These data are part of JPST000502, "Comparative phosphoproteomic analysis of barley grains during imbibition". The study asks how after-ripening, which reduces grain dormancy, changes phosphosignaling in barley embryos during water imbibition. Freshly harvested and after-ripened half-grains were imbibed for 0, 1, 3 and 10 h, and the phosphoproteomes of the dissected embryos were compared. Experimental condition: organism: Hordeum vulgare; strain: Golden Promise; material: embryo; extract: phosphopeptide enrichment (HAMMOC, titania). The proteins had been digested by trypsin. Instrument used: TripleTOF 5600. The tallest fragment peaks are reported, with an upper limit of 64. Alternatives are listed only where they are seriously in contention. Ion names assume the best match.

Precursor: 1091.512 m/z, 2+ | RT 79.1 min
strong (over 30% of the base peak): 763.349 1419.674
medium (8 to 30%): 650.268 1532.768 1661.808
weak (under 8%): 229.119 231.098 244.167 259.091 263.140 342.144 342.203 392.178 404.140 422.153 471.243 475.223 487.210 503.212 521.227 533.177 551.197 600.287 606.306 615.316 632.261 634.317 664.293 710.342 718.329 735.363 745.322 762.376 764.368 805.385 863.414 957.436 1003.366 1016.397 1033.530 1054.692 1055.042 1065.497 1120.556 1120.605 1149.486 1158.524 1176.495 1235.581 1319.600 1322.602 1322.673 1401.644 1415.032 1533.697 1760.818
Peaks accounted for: 244.167 = y2 +PK, 615.316 = y5 +NEQ, 762.376 = y6 +F, 863.414 = y7 +T, 1033.530 = y9 +GI, 1120.556 = y10 +S, 1235.581 = y11 +D, 1322.602 = y12 +S, 1419.674 = y13 +P, 710.342 = y13²⁺, 1532.768 = y14 +I, 1661.808 = y15 +E, 259.091 = b2 +EE, 422.153 = b3 +Y, 521.227 = b4 +V, 650.268 = b5 +E, 763.349 = b6 +I, 1149.486 = b10, 1319.600 = b12 +GI, 1401.644 = y13-H2O, 404.140 = b3-H2O, 503.212 = b4-H2O, 632.261 = b5-H2O, 231.098 = a2, 229.119 = VE internal, 263.140 = YV internal, 342.203 = VEI internal
Peptide call: EEYVEIPSDSGITFNEQPK
ID confidence: very strong, 99%
Mods: none | Theoretical neutral mass: 2181.0114 Da | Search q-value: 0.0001 | Observed mass: 2181.009 Da